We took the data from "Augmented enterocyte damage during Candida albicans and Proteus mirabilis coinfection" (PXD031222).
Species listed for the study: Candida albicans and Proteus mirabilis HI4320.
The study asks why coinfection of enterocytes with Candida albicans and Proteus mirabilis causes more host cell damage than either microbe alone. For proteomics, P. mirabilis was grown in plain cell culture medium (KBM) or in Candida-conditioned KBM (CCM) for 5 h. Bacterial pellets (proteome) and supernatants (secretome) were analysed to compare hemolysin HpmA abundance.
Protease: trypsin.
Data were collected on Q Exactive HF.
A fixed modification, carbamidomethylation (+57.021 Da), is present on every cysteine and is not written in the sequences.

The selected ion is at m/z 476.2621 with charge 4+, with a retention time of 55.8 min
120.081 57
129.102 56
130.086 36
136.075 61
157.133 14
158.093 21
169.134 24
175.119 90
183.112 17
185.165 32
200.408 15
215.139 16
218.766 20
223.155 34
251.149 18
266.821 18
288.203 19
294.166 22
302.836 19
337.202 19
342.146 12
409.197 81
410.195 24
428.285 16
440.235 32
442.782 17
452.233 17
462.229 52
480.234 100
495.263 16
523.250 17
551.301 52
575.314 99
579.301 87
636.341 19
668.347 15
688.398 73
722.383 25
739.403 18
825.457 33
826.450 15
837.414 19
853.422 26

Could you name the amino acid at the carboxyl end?
Arginine, written R.

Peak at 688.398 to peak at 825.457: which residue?
Subtraction gives 137.059, which matches the residue mass of histidine (H) (137.059).

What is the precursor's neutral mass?
1901.019 Da = 4 × (m/z − 1.00728).

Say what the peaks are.
158.093: y1-NH3
175.119: y1
223.155: internal-LH-CO
251.149: internal-LH
294.166: b2
409.197: b3
452.233: a4
462.229: y4
480.234: b4
551.301: a5
575.314: y5
579.301: b5
688.398: y6
825.457: y7

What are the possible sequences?
  RHDAVLASGGLHIIGTER 0.99

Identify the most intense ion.
The ion observed at m/z 480.234 is b4. It represents the first 4 residues (RHDA), charge 1+.